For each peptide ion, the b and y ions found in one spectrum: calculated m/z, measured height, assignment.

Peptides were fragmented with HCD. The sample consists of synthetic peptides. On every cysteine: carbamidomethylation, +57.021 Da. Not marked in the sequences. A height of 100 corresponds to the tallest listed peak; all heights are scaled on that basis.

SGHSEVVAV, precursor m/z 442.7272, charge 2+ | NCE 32
118.086 / 58 (y1), 189.123 / 53 (y2), 282.120 / 18 (b3)
299.135 / 2 (b6^2+), 369.152 / 12 (b4), 498.194 / 52 (b5)
597.263 / 100 (b6), 696.331 / 38 (b7), 767.368 / 10 (b8)

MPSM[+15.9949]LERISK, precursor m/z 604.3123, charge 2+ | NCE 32
147.113 / 48 (y1), 229.101 / 11 (b2), 234.145 / 17 (y2)
316.133 / 11 (b3), 347.229 / 8 (y3), 463.168 / 9 (b4)
487.744 / 8 (b8^2+), 490.266 / 24 (y8^2+), 503.330 / 12 (y4)
538.792 / 100 (y9^2+), 632.373 / 9 (y5), 745.457 / 18 (y6)
861.396 / 7 (b7), 892.492 / 11 (y7), 979.524 / 33 (y8)
1076.577 / 19 (y9)

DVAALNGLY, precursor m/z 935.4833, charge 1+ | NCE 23
215.103 / 2 (b2), 286.140 / 11 (b3), 352.187 / 1 (y3)
357.177 / 54 (b4), 466.230 / 17 (y4), 470.261 / 51 (b5)
579.314 / 24 (y5), 584.304 / 29 (b6), 641.325 / 74 (b7)
650.351 / 19 (y6), 721.388 / 14 (y7), 754.409 / 100 (b8)

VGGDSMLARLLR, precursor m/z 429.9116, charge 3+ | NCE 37
157.097 / 10 (b2), 175.119 / 48 (y1), 288.203 / 5 (y2)
314.716 / 3 (y5^2+), 371.258 / 5 (y6^2+), 401.287 / 10 (y3)
436.779 / 6 (y7^2+), 480.295 / 79 (y8^2+), 537.808 / 6 (y9^2+)
566.319 / 17 (y10^2+), 594.830 / 100 (y11^2+), 628.425 / 3 (y5)
731.339 / 1 (b8), 741.509 / 2 (y6)

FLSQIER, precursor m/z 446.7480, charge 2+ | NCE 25
175.119 / 2 (y1), 261.160 / 14 (b2), 304.162 / 2 (y2)
316.672 / 2 (y5^2+), 348.192 / 2 (b3), 373.214 / 1 (y6^2+)
417.246 / 6 (y3), 545.304 / 7 (y4), 632.336 / 100 (y5)
745.420 / 12 (y6)

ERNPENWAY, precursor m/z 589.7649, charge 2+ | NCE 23
182.081 / 98 (y1), 253.118 / 55 (y2), 286.151 / 4 (b2)
370.670 / 7 (b6^2+), 400.194 / 7 (b3), 463.709 / 79 (b7^2+)
499.228 / 100 (b8^2+), 626.289 / 22 (b5), 740.332 / 55 (b6)
779.336 / 5 (y6), 926.411 / 98 (b7), 997.449 / 81 (b8)

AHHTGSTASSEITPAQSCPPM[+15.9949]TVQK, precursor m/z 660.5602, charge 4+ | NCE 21
147.113 / 3 (y1), 275.171 / 3 (y2), 382.178 / 8 (b8^2+)
408.718 / 54 (y7^2+), 425.694 / 8 (b9^2+), 469.210 / 5 (b10^2+)
475.287 / 2 (y4), 483.564 / 6 (b15^3+), 488.733 / 9 (y8^2+)
526.250 / 14 (b16^3+), 532.249 / 5 (y9^2+), 533.731 / 29 (b11^2+)
555.261 / 17 (b17^3+), 590.273 / 28 (b12^2+), 596.278 / 5 (y10^2+)
631.797 / 17 (y11^2+), 640.797 / 60 (b13^2+), 680.323 / 32 (y12^2+)
689.323 / 3 (b14^2+), 719.376 / 11 (y6), 724.842 / 17 (b15^2+)
730.847 / 20 (y13^2+), 763.348 / 3 (b8), 787.389 / 9 (y14^2+)
788.871 / 31 (b16^2+), 816.428 / 100 (y7), 832.387 / 18 (b17^2+)
850.380 / 3 (b9), 851.911 / 2 (y15^2+), 895.427 / 3 (y16^2+)
912.402 / 15 (b18^2+), 976.459 / 8 (y8), 1063.491 / 11 (y9)
1066.455 / 5 (b11), 1179.539 / 3 (b12), 1262.587 / 2 (y11)
1280.587 / 5 (b13)

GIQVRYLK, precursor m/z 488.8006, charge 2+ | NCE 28
147.113 / 57 (y1), 171.113 / 30 (b2), 260.197 / 16 (y2)
277.674 / 3 (b5^2+), 299.171 / 21 (b3), 359.206 / 4 (b6^2+)
398.240 / 2 (b4), 403.748 / 63 (y6^2+), 415.748 / 3 (b7^2+)
423.260 / 6 (y3), 460.290 / 16 (y7^2+), 554.341 / 17 (b5)
579.361 / 23 (y4), 678.430 / 54 (y5), 717.404 / 26 (b6)
806.488 / 100 (y6), 830.488 / 44 (b7)